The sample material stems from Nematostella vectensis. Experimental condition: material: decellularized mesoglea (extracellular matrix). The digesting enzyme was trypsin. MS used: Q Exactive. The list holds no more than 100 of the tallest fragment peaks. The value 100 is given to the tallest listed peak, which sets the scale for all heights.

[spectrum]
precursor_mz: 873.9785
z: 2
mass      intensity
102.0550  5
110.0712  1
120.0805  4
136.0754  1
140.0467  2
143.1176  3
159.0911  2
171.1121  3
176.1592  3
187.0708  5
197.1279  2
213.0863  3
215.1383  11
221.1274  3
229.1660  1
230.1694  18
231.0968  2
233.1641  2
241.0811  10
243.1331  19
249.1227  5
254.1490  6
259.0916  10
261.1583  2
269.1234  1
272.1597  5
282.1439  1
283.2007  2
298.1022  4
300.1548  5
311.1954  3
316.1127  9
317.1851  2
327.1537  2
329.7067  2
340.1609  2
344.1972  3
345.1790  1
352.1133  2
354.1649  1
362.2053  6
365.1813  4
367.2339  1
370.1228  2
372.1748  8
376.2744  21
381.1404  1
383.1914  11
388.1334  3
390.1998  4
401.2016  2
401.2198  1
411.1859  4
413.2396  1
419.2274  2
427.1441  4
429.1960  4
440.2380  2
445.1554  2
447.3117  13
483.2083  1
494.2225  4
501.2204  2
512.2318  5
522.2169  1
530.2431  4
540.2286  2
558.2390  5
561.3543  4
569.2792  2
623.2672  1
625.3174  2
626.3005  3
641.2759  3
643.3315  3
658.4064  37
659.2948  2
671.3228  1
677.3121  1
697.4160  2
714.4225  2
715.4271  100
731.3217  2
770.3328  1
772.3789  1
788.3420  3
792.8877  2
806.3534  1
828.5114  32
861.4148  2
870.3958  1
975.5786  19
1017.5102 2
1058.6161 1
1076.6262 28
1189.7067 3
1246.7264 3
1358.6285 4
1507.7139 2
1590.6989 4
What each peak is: y1 +K(+229.16) at 376.2744, y2 +A at 447.3117, y3 +N at 561.3543, y4 +P at 658.4064, y5 +G at 715.4271, y6 +I at 828.5114, y7 +F at 975.5786, y8 +T at 1076.6262, y9 +I at 1189.7067, y10 +G at 1246.7264, b2 +LE at 243.1331, b3 +E at 372.1748, b4 +E at 501.2204, b5 +G at 558.2390, b6 +I at 671.3228, y8-H2O at 1058.6161, b3-H2O at 354.1649, b4-H2O at 483.2083, b5-H2O at 540.2286, a2 at 215.1383, a5 at 530.2431, a6 at 643.3315, internal GI-CO at 143.1176, internal GI at 171.1121, internal EG at 187.0708, internal TF-CO at 221.1274, internal EE-CO at 231.0968, internal FI-CO at 233.1641, internal EE-H2O at 241.0811, internal TF at 249.1227, internal GIT-H2O at 254.1490, internal EE at 259.0916, internal FI at 261.1583, internal GPN at 269.1234, internal GIT at 272.1597, internal EGI-H2O at 282.1439, internal EEG-H2O at 298.1022, internal EGI at 300.1548, internal EEG at 316.1127, internal GPNA at 340.1609, internal ITF-H2O at 344.1972, internal ITF at 362.2053, internal EEE-H2O at 370.1228, internal EEE at 388.1334, internal EGIT at 401.2016, internal GITF at 419.2274, internal EEGI at 429.1960, internal EEEG at 445.1554, E immonium at 102.0550, F immonium at 120.0805, cleaved tag at 230.1694
Matches:
#1 LEEEGITFIGPNAK(+229.16) (confidence 99%)
Elemental formula: C76[13C]4H128N17[15N]O25; Theoretical neutral mass: 1745.9403 Da; Precursor error: +1.3 ppm; Share of listed intensity explained: 79%; Precursor neutral mass: 1745.942 Da; Stretches of unproven order: L1-E2